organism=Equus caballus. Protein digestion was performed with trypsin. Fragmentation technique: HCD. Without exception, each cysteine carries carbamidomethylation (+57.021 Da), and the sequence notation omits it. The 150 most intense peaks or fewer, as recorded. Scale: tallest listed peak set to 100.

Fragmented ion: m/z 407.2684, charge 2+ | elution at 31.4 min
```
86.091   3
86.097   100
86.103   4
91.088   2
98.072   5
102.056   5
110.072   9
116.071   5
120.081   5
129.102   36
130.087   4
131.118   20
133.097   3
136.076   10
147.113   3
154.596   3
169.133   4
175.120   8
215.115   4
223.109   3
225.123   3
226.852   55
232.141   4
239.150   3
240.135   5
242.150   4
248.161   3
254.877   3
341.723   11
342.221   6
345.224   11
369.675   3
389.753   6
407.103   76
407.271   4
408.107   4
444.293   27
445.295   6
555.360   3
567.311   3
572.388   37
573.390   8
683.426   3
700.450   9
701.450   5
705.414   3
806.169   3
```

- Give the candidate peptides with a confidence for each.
    IQKVIGR [very strong]

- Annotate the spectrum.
  86.097 (imm. L/I); 175.120 (y(1)); 215.115 (y(2)-NH3); 225.123 (b(2)-NH3); 232.141 (y(2)); 242.150 (b(2)); 345.224 (y(3)); 407.271 (precursor^2); 444.293 (y(4)); 445.295 (y(4) 13C); 555.360 (y(5)-NH3); 572.388 (y(5)); 573.390 (y(5) 13C); 683.426 (y(6)-NH3); 700.450 (y(6)); 701.450 (y(6) 13C)

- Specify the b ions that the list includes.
  b2.

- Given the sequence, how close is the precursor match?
  Using the theoretical m/z of 407.2689, one obtains an error of -1.2 ppm.